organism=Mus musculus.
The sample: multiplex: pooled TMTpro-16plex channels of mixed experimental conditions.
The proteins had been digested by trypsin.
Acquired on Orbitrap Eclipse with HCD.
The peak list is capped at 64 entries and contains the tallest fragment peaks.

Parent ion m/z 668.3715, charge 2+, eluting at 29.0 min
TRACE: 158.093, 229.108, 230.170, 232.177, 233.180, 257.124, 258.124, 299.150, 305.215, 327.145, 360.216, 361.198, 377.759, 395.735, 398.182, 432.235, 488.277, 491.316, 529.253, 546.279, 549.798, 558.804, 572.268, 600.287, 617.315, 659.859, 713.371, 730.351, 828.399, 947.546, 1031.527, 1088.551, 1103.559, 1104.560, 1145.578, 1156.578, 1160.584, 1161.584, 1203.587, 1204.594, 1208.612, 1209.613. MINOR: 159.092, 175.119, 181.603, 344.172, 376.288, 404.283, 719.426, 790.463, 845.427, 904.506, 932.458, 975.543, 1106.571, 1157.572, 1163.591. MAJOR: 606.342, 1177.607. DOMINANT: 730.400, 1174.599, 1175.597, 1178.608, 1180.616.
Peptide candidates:
1) [TMTpro]-VSDIANAWR [99%]
Modified residues: a TMTpro tag on the N-terminus
Formula: C53[13C]7H95N15[15N]2O17
Precursor error: +1.3 ppm
Backbone bonds with an ion: 8 of 8
From protein: Alpha-actinin-3 (Actn3, O88990)
Residues: 374-382
Organism: Mus musculus
Measured neutral mass: 1334.728 Da
Termini: one end was not made by the enzyme
Ion assignments: 158.09 y1-NH3, 159.09 imm W, 175.12 y1, 257.12 internal ANA, 258.12 internal AW, 305.22 whole tag, 344.17 y2-NH3, 361.20 y2, 376.29 a1, 404.28 b1, 432.24 y3, 491.32 b2, 529.25 y4-NH3, 546.28 y4, 600.29 y5-NH3, 606.34 b3, 617.32 y5, 659.86 prec-NH3(2+), 713.37 y6-NH3, 719.43 b4, 730.40 y6, 790.46 b5, 828.40 y7-NH3, 845.43 y7, 904.51 b6, 932.46 y8, 947.55 a7, 975.54 b7